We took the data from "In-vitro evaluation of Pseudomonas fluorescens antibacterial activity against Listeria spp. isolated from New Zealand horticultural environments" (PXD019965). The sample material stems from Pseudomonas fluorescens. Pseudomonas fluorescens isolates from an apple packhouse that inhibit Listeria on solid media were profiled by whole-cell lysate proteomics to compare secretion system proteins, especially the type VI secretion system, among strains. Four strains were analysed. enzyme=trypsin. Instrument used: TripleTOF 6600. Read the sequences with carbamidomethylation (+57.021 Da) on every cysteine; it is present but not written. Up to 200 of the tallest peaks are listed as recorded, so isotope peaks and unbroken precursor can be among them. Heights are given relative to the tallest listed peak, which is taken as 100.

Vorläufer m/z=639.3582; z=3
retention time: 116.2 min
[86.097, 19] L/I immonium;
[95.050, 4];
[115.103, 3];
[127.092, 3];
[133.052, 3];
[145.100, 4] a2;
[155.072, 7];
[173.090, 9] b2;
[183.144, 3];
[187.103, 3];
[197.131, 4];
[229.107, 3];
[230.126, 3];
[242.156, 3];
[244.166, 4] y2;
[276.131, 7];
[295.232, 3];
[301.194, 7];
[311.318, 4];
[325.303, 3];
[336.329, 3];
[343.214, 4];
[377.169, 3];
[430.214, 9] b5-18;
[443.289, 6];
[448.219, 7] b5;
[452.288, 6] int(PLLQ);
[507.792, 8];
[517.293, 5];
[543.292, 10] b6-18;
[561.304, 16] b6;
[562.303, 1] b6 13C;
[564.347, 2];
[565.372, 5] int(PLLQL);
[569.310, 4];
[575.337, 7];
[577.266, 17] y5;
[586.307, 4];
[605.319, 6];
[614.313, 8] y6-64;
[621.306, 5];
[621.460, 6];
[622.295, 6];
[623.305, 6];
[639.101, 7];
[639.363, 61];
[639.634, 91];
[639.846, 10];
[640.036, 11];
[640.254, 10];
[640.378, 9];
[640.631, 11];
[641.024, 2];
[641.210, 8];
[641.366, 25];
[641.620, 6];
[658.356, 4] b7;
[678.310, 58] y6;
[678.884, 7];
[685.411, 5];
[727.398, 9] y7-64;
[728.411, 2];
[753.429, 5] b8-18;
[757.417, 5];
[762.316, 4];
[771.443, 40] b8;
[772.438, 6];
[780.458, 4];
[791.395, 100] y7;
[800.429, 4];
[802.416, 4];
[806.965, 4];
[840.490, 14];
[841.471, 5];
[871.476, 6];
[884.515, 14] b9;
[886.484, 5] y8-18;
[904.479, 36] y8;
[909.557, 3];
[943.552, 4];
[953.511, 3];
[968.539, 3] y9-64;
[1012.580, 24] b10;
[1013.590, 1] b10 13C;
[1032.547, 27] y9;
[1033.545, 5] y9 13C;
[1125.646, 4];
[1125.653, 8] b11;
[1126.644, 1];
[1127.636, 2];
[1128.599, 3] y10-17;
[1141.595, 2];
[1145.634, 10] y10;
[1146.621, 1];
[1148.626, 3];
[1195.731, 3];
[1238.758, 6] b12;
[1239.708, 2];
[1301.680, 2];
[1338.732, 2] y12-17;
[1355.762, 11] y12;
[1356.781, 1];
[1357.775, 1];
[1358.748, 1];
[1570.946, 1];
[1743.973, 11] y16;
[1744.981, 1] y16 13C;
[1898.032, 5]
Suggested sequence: TAGFALPLLQLLTM(ox)EGPK
Confidence in the match: 0.99
Not ruled out: none
Mods: oxidation on M14
Molecular formula: C88H146N20O25S
Mass error: +2.0 ppm
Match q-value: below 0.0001
Residues the ladder does not order: T1-A2, G3-A5, M14-G16, P17-K18